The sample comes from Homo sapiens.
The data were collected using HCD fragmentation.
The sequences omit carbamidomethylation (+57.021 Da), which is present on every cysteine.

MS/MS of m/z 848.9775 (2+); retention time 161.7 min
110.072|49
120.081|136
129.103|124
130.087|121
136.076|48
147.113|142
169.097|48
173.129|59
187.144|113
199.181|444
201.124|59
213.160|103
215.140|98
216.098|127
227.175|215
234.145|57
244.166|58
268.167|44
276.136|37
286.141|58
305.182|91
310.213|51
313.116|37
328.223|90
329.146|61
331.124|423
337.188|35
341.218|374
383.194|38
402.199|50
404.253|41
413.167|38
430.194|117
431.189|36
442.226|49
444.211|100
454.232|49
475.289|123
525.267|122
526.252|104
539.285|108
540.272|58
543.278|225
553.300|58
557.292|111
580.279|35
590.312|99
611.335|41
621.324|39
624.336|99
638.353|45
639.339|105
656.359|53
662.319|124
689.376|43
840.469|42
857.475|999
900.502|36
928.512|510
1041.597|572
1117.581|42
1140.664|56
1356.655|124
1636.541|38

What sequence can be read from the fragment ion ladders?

For precursor m/z 848.9775 and charge 2+: neutral mass 1695.940 Da.

Stepping through the y ions from the C-terminus, beginning from water plus a proton (19.018):
y1 147.113: +128.095 = K
y2 234.145: +87.032 = S
y3 305.182: +71.037 = A
y4 404.253: +99.071 = V
y5 475.289: +71.036 = A
y6 590.312: +115.023 = D
y7 689.376: +99.064 = V
y9 857.475: +168.099 = a gap (could be A + P, in either order)
y10 928.512: +71.037 = A
y11 1041.597: +113.085 = L/I
y12 1140.664: +99.067 = V
The last y ion falls 556.28 short of MH+, which corresponds to a gap (residues unknown)

b ladder (N-terminus first), start = proton (1.007):
b2 227.175: +226.168 = possibly L/I + L/I
b3 328.223: +101.048 = T
b5 557.292: +229.069 = a gap (could be D + N, in either order)
b6 656.359: +99.067 = V

Putting the steps together: <gap 226.168>T<gap 229.069>VLA<gap 168.099>VDAVASK. This is not a full sequence. Mass does not tell L from I, so L stands for either.

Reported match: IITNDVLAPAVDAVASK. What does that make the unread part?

II accounts for the 226.168 gap (calc. 226.168).
ND accounts for the 229.069 gap (calc. 229.070).
PA accounts for the 168.099 gap (calc. 168.090).
Total: 1695.941 Da calculated, 1695.940 Da from the precursor.

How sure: secure
Annotated peaks:
- y9+, 857.475
- y11+, 1041.597
- y10+, 928.512
- a2+, 199.181
- internal TND, 331.124
- b2+, 227.175
- y1+, 147.113
- internal TN, 216.098
- y1-H2O+, 129.103
- y5+, 475.289
- y1-NH3+, 130.087
- internal TNDV, 430.194
- internal IT-CO, 187.144
- b5+, 557.292
- b5-H2O+, 539.285
- b6-NH3+, 639.339
- internal VL, 213.160
- internal ITND, 444.211
- y6+, 590.312
- internal IT, 215.140
- y3+, 305.182
- b3+, 328.223
- internal NDV, 329.146
- internal AVD, 286.141
- b5-NH3+, 540.272
- internal PAVDAV, 553.300
- y2+, 234.145
- y12+, 1140.664
- b6+, 656.359
- b3-H2O+, 310.213
- internal PAVDA, 454.232
- internal AP, 169.097
- b6-H2O+, 638.353
- internal PAV, 268.167
- y7+, 689.376
- y4+, 404.253
- internal PAVD, 383.194
- internal TND-H2O, 313.116